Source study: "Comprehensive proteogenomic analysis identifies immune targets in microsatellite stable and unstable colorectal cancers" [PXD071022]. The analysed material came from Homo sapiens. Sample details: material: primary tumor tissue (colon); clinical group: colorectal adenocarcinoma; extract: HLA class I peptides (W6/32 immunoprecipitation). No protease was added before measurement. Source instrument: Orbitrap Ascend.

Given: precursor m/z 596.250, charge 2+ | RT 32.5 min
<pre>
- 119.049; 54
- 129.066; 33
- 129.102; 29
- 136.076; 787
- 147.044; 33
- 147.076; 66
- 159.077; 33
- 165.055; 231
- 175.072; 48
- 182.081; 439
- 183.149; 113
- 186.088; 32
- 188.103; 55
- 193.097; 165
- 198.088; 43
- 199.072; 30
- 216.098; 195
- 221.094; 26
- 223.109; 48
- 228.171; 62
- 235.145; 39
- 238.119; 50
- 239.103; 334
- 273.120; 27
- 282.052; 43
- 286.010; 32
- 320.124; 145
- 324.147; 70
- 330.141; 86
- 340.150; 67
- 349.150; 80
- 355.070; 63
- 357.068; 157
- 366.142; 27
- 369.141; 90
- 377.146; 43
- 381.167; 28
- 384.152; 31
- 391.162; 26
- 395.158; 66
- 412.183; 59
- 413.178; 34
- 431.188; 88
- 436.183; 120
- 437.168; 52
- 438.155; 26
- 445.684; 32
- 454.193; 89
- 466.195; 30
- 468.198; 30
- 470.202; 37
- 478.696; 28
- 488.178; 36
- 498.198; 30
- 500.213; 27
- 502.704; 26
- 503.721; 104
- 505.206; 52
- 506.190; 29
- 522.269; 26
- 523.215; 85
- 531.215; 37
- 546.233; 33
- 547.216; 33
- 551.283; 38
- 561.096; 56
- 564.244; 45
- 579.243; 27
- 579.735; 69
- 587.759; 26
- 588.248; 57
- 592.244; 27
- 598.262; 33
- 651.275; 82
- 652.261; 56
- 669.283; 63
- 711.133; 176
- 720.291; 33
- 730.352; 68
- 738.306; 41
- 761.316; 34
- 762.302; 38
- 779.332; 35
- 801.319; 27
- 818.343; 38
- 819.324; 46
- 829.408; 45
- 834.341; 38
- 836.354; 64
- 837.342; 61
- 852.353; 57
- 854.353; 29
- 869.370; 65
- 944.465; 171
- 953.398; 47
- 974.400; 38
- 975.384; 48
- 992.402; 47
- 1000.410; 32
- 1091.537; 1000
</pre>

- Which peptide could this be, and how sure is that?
  SSYGQSQNTGY [secure, 99%]

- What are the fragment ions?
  [(136.076, "imm Y"), (147.076, "a2"), (175.072, "b2"), (182.081, "y1"), (221.094, "y2-H2O"), (239.103, "y2"), (273.120, "internal-GQS"), (320.124, "b3-H2O"), (330.141, "internal-SQN"), (340.150, "y3"), (349.150, "internal-YGQ"), (377.146, "b4-H2O"), (395.158, "b4"), (431.188, "internal-SQNT"), (436.183, "y4-H2O"), (437.168, "y4-NH3"), (454.193, "y4"), (505.206, "b5-H2O"), (506.190, "b5-NH3"), (523.215, "b5"), (564.244, "y5-H2O"), (651.275, "y6-H2O"), (652.261, "y6-NH3"), (669.283, "y6"), (720.291, "b7-H2O"), (738.306, "b7"), (779.332, "y7-H2O"), (834.341, "b8-H2O"), (836.354, "y8-H2O"), (837.342, "y8-NH3"), (852.353, "b8"), (953.398, "b9"), (992.402, "b10-H2O"), (1000.410, "y9-NH3")]

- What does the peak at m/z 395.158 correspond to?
  m/z 395.158: b4, the first 4 residues (SSYG), charge 1+.

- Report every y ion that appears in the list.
  y1, y2, y3, y4 and y6.